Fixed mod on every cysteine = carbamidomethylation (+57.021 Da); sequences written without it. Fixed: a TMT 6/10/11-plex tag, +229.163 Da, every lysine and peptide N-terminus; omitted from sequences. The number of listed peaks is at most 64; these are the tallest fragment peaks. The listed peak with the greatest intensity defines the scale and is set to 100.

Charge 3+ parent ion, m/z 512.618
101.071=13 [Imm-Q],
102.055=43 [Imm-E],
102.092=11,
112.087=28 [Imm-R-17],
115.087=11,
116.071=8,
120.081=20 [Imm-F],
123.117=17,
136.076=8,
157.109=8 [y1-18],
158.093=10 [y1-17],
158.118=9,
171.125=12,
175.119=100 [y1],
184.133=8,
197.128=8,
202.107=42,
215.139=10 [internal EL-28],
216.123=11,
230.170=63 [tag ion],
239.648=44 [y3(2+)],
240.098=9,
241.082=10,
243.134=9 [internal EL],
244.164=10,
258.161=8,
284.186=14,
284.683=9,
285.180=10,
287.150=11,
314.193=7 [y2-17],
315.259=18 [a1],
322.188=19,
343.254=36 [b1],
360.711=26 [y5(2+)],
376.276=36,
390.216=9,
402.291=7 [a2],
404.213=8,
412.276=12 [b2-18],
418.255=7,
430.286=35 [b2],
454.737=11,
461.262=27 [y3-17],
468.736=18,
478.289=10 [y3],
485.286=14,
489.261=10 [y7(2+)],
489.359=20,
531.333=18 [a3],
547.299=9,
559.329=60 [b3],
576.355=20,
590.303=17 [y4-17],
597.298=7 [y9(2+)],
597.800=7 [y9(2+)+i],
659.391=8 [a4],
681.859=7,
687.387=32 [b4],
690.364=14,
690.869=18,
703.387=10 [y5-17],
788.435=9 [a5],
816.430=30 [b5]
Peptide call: LSEQELEFRR
Estimated probability: 0.99
PTMs: only the fixed ones | Bonds covered: 7 of 9 | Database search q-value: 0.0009 | Protein: MICOS complex subunit Mic60 (Immt, Q8CAQ8) | Position in protein: 516-525 | Protein's organism: Mus musculus | Precursor neutral mass: 1534.832 Da | Residues whose order the peaks leave open: L6-E7, F8-R9

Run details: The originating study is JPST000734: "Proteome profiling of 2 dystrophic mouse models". Species: Mus musculus. Conditions of this sample: strain: C57BL/6 background; material: tibialis anterior muscle; health: mixed: healthy and Duchenne muscular dystrophy models; multiplexed genotypes: wild type, mdx, mdx52 (3 mice each); fraction: IEF fraction 68. Digested with trypsin. How were the spectra acquired? On Q Exactive, using HCD.